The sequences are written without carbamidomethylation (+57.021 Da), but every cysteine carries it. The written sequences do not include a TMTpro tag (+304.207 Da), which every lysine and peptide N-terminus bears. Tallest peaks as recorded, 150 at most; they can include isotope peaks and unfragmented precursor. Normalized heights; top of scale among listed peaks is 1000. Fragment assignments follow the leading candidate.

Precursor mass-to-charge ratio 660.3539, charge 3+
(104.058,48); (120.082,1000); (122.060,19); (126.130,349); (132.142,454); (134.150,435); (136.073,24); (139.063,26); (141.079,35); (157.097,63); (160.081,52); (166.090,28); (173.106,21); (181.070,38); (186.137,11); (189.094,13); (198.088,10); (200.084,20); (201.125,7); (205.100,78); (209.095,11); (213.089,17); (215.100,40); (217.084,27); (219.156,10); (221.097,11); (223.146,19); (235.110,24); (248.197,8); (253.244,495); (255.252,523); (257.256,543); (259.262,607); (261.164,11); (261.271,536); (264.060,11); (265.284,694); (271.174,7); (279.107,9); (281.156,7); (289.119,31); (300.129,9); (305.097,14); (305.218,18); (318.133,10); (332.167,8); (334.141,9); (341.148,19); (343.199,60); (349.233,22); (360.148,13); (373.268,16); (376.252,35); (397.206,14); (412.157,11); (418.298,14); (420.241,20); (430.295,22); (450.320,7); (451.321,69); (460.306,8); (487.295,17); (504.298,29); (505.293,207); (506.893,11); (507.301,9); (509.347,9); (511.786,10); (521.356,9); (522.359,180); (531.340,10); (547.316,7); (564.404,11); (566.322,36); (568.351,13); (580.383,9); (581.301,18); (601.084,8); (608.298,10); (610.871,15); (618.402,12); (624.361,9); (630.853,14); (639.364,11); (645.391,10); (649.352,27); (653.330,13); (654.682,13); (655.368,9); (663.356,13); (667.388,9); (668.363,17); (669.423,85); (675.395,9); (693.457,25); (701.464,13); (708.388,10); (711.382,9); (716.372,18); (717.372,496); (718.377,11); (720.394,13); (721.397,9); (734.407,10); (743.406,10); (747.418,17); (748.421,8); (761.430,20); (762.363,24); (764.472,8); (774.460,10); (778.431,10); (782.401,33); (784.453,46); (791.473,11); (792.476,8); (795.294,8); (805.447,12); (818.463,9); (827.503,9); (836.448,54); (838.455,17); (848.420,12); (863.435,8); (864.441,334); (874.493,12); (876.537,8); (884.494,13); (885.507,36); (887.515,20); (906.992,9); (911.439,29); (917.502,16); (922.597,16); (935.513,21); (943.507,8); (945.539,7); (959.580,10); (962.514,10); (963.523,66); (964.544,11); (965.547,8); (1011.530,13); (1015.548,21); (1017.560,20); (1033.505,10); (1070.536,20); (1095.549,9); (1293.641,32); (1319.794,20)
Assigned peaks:
y1 +K 451.321
y2 +A 522.359
y3 +F 669.423
y4 +D 784.453
y5 +T 885.507
b1 +A 376.252
b2 +E 505.293
b4 +PD 717.372
b5 +F 864.441
b6 +V 963.523
a5 836.448
a6 935.513
precursor-NH3³⁺ 654.682
int. VMT 332.167
int. DFA 334.141
immonium F 120.082
reporter ion 126.130
reporter ion 132.142
reporter ion 134.150
b4+i 718.377
First choice: AEPDFVMTDFAK (confidence 0.99)
Modified residues: only the fixed ones; Monoisotopic mass: 1978.0367 Da; Error: +1.6 ppm; Explained intensity: 42%; Cleavages seen: 10 of 11; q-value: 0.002; Protein's organism: Cricetulus griseus; Order not shown by the fragments: P3-D4

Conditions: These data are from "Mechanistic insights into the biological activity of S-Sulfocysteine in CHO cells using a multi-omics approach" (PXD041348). Sample origin: Cricetulus griseus. Experimental condition: run type: fraction series; strain: CHO-K1 GS; material: cells; extract: tryptic peptides, high pH reversed-phase fraction; fraction: fraction 2. Enzyme: trypsin. Data acquired on timsTOF Pro.